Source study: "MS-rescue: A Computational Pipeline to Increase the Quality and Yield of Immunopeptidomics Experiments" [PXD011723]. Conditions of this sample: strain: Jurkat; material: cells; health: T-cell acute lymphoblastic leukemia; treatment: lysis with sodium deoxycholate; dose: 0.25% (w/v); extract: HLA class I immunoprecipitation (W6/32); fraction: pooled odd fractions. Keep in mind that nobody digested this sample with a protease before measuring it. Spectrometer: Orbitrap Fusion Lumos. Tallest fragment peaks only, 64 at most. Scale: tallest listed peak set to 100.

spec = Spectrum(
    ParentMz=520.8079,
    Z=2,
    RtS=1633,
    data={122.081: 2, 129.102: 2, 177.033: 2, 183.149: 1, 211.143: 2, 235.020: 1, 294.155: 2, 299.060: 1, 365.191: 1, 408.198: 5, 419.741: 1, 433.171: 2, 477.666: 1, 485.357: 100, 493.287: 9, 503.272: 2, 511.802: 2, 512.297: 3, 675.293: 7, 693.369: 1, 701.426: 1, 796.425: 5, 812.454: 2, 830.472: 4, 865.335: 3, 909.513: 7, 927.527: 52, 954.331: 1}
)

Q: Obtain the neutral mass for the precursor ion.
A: The value is 1039.601 Da, the product of (m/z − 1.00728) and 2.

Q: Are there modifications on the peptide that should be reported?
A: No, there is none to report.

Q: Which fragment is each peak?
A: y6 (701.426), y7 (830.472), y8 (927.527), b2 (211.143), b7 2+ (419.741), b8 (909.513), y7-H2O (812.454), a2 (183.149), prec-H2O 2+ (511.802), prec-NH3 2+ (512.297)

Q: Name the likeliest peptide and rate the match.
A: LPENKKQAL
Assignment confidence: 99%

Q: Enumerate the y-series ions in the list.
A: y6, y7 and y8.

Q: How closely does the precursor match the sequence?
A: The theoretical m/z is 520.8086, which gives an error of -1.3 ppm.

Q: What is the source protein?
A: Stress-induced-phosphoprotein 1 (STIP1, P31948), residues 218 to 226.

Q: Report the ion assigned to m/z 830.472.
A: The peak at m/z 830.472 belongs to y7, i.e. the last 7 residues (ENKKQAL), charge 1+.